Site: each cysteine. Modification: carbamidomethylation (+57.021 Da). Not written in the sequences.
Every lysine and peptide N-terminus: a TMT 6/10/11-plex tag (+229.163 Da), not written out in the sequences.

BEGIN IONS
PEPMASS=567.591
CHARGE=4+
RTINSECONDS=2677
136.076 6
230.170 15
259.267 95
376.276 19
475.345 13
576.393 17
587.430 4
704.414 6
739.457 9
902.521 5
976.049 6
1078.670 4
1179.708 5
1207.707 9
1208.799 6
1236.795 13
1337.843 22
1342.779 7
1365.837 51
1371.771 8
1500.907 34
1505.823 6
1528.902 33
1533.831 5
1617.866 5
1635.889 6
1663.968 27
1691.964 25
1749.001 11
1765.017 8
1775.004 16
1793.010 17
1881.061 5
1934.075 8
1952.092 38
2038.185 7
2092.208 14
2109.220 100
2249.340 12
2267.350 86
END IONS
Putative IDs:
1. KYKEEYYTVK - 99%
PTMs: only the fixed ones; Formula: C96[13C]16H175N17[15N]4O27; Calculated monoisotopic mass: 2266.3384 Da; Bond coverage: 7 of 9; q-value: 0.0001; Residues the ladder does not order: Y2-E4
Ions assigned:
Imm-Y	136.076
tag ion	230.170
y1+	376.276
y2+	475.345
y3+	576.393
b1+	587.430
y4+	739.457
y5+	902.521
a4+	1208.799
b4+	1236.795
a5+	1337.843
b5+	1365.837
a6+	1500.907
b6+	1528.902
a7+	1663.968
b7+	1691.964
a8+	1765.017
b8-H2O+	1775.004
b8+	1793.010
precursor+	2267.350

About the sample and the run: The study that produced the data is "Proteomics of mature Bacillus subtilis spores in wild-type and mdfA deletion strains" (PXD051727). The sample material stems from Bacillus subtilis PY79. Experimental condition: strain: PY79; material: mature spores; extract: high pH reversed-phase peptide fraction; fraction: 6. Protein cleavage by trypsin. Run on Orbitrap Fusion.